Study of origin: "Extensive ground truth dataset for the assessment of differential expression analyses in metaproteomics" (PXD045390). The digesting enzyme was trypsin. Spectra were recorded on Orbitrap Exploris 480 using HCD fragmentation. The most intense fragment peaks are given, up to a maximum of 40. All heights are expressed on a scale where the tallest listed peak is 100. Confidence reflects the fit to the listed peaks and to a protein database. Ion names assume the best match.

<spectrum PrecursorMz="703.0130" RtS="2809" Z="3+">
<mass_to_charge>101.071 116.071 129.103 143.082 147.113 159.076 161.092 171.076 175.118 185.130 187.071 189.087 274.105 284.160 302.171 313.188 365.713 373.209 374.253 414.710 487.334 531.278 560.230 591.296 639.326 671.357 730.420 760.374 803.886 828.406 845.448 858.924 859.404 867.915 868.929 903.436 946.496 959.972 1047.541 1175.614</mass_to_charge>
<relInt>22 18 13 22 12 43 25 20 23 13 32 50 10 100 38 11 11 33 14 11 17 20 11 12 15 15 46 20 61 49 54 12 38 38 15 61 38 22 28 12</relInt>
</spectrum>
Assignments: [(175.118, "y1 +R"), (374.253, "y3 +AK"), (487.334, "y4 +I"), (730.420, "y7 +GAD"), (365.713, "y7++"), (845.448, "y8 +N[Deamidated]"), (946.496, "y9 +T"), (1047.541, "y10 +T"), (760.374, "y14++"), (803.886, "y15++ +S"), (867.915, "y16++ +Q"), (903.436, "y17++ +A"), (959.972, "y18++ +L"), (189.087, "b2 +ST"), (302.171, "b3 +L"), (373.209, "b4 +A"), (414.710, "y8-NH3++"), (859.404, "y16-NH3++"), (171.076, "b2-H2O"), (284.160, "b3-H2O"), (161.092, "a2"), (159.076, "int(AD-CO)"), (185.130, "int(LA)"), (187.071, "int(AD)"), (274.105, "int(TN[Deamidated]G)"), (313.188, "int(LAQ)"), (101.071, "imm. Q")]
Putative peptide: STLAQSSEQQTTN[Deamidated]GADIAKR
How sure: 0.99
Precursor error: -0.8 ppm | Explained intensity: 79% | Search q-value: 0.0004 | Measured neutral mass: 2106.017 Da